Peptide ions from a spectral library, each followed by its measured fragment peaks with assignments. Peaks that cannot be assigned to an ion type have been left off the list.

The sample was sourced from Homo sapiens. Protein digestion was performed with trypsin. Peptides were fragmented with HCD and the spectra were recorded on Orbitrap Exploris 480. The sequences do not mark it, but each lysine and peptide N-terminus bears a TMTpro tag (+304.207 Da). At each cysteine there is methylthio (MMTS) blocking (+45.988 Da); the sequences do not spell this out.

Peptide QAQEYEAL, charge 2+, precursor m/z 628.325
136.0759	100	imm Y
173.0923	5	int(EA-CO)
183.0765	3	int(EA-H2O)
200.1032	5	int(AQ)
201.0872	3	int(EA)
203.1389	12	y2
258.1085	4	int(QE)
265.1185	11	int(EY-CO)
275.1026	3	int(EY-H2O)
293.1135	11	int(EY)
305.2146	7	tag ion
405.2782	5	a1
433.2731	47	b1
476.3149	4	a2
487.2837	5	b2-NH3
504.3103	37	b2
604.3740	7	a3
632.3687	37	b3
733.4164	12	a4
744.3842	5	b4-NH3
761.4115	59	b4
896.4780	3	a5
924.4747	6	b5
1053.5168	2	b6
Match probability: 98%

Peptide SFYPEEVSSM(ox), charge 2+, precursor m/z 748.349
120.0809	3	imm F
136.0758	15	imm Y
147.0766	4	int(SS-CO)
166.0533	100	y1
175.0713	3	int(SS)
189.0871	27	y2-CH4SO
199.1077	11	int(PE-CO)
227.1027	29	int(PE)
235.0748	11	y2-H2O
241.0820	3	int(EE-H2O)
253.0853	50	y2
259.0924	3	int(EE)
305.2148	7	tag ion
322.1069	8	y3-H2O
338.1350	2	int(PEE-H2O)
340.1175	10	y3
356.1454	27	int(PEE)
364.2518	4	a1
392.2465	30	b1
455.2134	3	int(PEEV)
511.3198	14	a2
521.3041	9	b2-H2O
539.3147	57	b2
674.3831	36	a3
702.3780	94	b3
900.4777	5	a5
928.4733	22	b5
1029.5208	7	a6
1057.5159	18	b6
Match probability: 99%

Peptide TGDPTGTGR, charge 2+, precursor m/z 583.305
112.0870	5	imm R-NH3
157.1085	1	y1-H2O
158.0925	7	y1-NH3
159.0763	1	int(TG)
171.1133	2	int(PT-CO)
175.1191	22	y1
199.1081	3	int(PT)
215.1142	4	y2-NH3
232.1407	3	y2
305.2148	11	tag ion
333.1881	2	y3
357.1774	2	int(PTGT)
373.1839	1	y4-NH3
390.2101	2	y4
406.2619	2	b1
570.2997	5	y6-H2O
571.2819	7	y6-NH3
574.3071	1	precursor-H2O 2+
578.3103	20	b3
588.3099	100	y6
686.3105	2	y7-NH3
Match probability: 99%

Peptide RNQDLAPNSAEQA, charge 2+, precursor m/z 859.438
200.1030	54	y2-H2O
201.0872	87	y2-NH3
212.1031	42	int(PN)
218.1138	21	y2
499.2158	16	int(PNSAE)
501.7855	67	b6 2+
550.3120	19	b7 2+
607.3355	60	b8 2+
641.8485	35	b9-H2O 2+
650.8502	52	b9 2+
677.3657	21	b10-H2O 2+
716.3264	22	y7
801.4181	28	b4-NH3
818.4459	100	b4
914.5029	20	b5-NH3
931.5300	27	b5
974.5723	60	a6
985.5381	29	b6-NH3
1002.5657	58	b6
1472.7775	43	a11
1500.7677	17	b11
Match probability: 99%

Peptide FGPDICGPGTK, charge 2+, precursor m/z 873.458
120.0810	27	imm F
155.0819	14	int(GP)
270.1099	11	int(GPD)
305.2151	100	tag ion
424.2870	52	a1
451.3213	46	y1
452.2834	92	b1
509.3051	15	b2
552.3688	22	y2
609.3929	18	y3
706.4421	61	y4
721.3842	97	b4
763.4656	43	y5
834.4683	30	b5
912.4604	35	y6
983.4653	27	b6
1025.5444	21	y7
1040.4894	13	b7
1294.6461	17	y10
Match probability: 99%